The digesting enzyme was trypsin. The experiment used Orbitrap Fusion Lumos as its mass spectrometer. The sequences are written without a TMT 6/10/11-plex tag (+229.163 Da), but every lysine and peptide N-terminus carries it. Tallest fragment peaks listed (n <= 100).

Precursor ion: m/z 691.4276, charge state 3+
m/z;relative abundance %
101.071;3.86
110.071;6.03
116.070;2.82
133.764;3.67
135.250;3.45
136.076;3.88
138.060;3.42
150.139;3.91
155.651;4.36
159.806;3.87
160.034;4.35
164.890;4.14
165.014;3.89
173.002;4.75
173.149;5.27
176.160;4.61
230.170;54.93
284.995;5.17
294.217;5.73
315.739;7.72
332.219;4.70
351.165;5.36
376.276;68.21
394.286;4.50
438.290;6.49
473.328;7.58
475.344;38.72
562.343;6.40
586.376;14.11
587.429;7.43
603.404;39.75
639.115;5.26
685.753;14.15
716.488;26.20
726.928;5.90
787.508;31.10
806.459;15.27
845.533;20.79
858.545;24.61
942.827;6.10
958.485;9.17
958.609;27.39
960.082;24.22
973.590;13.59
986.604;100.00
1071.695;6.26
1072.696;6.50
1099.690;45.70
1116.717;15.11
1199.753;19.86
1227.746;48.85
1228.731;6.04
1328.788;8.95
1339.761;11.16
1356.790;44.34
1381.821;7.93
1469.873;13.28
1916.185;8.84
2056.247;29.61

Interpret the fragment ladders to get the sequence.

From precursor m/z 691.4276 and charge 3+, the neutral mass comes to 2071.261 Da.

y ions in order from the C-terminus, measured from water plus a proton (19.018):
y1 376.276: +357.258 = K(+229.16)
y2 475.344: +99.068 = V
y3 603.404: +128.060 = Q
y4 716.488: +113.084 = L/I
y5 845.533: +129.045 = E
y6 973.590: +128.057 = Q
From the end of the y ladder to the whole peptide (MH+): 1098.68 = residues not identified by this step

b ions in order from the N-terminus, measured from a proton (1.007):
b1 587.429: +586.422 = K(+229.16) with the terminal +229.16
b3 787.508: +200.079 = possibly A + E, or C + P (order not shown)
b4 858.545: +71.037 = A
b5 986.604: +128.059 = Q
b6 1099.690: +113.086 = L/I
b7 1227.746: +128.056 = Q
b8 1356.790: +129.044 = E
b9 1469.873: +113.083 = L/I
Going from the last b ion to the whole peptide (MH+ minus water): 584.38 = residues not identified by this step

That gives K[gap 200.079]AQLQELQVK; these steps do not settle the rest. L = Leu or Ile.

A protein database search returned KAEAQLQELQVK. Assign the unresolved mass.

200.079: AE, 200.080 by calculation
Total: 2071.261 Da calculated, 2071.261 Da from the precursor.

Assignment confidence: near certain, 99%
Matched peaks: y1+ (376.28); y2+ (475.34); y3+ (603.40); y4+ (716.49); y5+ (845.53); y6+ (973.59); b1+ (587.43); b1++ (294.22); b3+ (787.51); b4+ (858.55); b5+ (986.60); b6+ (1099.69); b7+ (1227.75); b8+ (1356.79); b9+ (1469.87); y3-NH3+ (586.38); b8-NH3+ (1339.76); b9-NH3++ (726.93); a5+ (958.61); a6+ (1071.70); a7+ (1199.75); a8+ (1328.79); prec-NH3+++ (685.75); immonium Q (101.07); whole tag (230.17); a6+ iso1 (1072.70)